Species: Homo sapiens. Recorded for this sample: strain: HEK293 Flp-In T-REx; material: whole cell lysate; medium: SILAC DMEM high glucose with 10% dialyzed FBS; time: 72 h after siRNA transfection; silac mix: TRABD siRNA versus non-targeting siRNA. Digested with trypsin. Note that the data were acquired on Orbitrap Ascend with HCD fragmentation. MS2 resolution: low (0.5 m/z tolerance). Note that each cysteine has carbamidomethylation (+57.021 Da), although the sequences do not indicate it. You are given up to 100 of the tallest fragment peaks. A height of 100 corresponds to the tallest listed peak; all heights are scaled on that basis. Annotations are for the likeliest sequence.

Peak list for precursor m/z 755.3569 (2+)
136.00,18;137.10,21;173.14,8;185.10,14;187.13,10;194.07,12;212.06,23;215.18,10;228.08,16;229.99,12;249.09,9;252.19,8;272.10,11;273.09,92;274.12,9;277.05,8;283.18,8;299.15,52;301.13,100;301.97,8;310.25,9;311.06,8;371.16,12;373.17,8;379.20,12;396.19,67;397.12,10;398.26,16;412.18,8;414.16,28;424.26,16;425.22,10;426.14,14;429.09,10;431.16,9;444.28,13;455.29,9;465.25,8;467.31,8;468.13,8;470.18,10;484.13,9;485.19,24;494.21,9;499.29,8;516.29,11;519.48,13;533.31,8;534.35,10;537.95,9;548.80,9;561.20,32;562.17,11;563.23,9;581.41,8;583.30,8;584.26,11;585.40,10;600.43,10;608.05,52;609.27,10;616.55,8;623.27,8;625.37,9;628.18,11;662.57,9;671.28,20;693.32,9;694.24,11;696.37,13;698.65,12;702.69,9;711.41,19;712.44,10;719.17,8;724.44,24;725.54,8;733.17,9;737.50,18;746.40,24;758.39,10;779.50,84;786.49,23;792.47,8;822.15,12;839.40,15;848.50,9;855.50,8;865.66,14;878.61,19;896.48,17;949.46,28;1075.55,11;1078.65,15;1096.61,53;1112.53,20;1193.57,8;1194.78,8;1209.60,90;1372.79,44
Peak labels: 212.06 (y2 +GK[Label:13C(6)15N(2)]), 299.15 (y3 +S), 398.26 (y4 +V), 485.19 (y5 +S), 671.28 (y7 +GE), 786.49 (y8 +D), 949.46 (y9 +Y), 1096.61 (y10 +F), 548.80 (y10(2+)), 1209.60 (y11 +L), 1372.79 (y12 +Y), 301.13 (b2 +HY), 414.16 (b3 +L), 561.20 (b4 +F), 724.44 (b5 +Y), 839.40 (b6 +D), 896.48 (b7 +G), 1112.53 (b9 +ES), 137.10 (y1-18), 194.07 (y2-18), 467.31 (y5-18), 283.18 (b2-18), 396.19 (b3-18), 1193.57 (b10-18), 273.09 (a2), 533.31 (a4), 696.37 (a5), 746.40 (prec-18(2+)), 136.00 (Imm-Y), 397.12 (b3-18 iso1), 562.17 (b4 iso1), 725.54 (b5 iso1)
Peptide call: HYLFYDGESVSGK[Label:13C(6)15N(2)] - 0.99
Mods: a heavy SILAC label on K13 | Theoretical neutral mass: 1508.7027 Da | Mass error: -2.3 ppm | Matched intensity: 53% | Bond coverage: 11 of 12 | Source protein: Vacuolar protein sorting-associated protein 26A (VPS26A, O75436) | Taxon: Homo sapiens | Measured neutral mass: 1508.699 Da | Stretches of unproven order: G12-K13